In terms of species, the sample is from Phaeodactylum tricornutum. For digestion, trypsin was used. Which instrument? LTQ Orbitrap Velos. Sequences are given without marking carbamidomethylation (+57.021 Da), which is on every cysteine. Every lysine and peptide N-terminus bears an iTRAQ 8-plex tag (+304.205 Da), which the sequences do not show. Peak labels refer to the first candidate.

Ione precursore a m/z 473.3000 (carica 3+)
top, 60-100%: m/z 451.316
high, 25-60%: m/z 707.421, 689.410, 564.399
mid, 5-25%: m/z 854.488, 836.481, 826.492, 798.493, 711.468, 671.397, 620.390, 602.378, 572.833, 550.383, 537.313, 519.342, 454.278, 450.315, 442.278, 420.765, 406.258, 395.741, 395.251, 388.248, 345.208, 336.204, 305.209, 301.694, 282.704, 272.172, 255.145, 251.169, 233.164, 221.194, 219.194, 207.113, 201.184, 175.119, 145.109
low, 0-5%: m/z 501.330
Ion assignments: 451.316 -> y1 | 564.399 -> y2 | 282.704 -> y2++ | 711.468 -> y3 | 798.493 -> y4 | 406.258 -> b1 | 519.342 -> b2 | 620.390 -> b3 | 707.421 -> b4 | 854.488 -> b5 | 501.330 -> b2-H2O | 602.378 -> b3-H2O | 689.410 -> b4-H2O | 836.481 -> b5-H2O | 826.492 -> a5 | 305.209 -> whole tag
Putative peptide: TLTSFLK (prob. 99%)
Modifications: only the fixed ones
Molecular formula: C52[13C]14H112N14[15N]2O17
Calculated monoisotopic mass: 1416.8802 Da
Mass error: -1.4 ppm
Backbone bonds with an ion: 6 of 6
Organism: Phaeodactylum tricornutum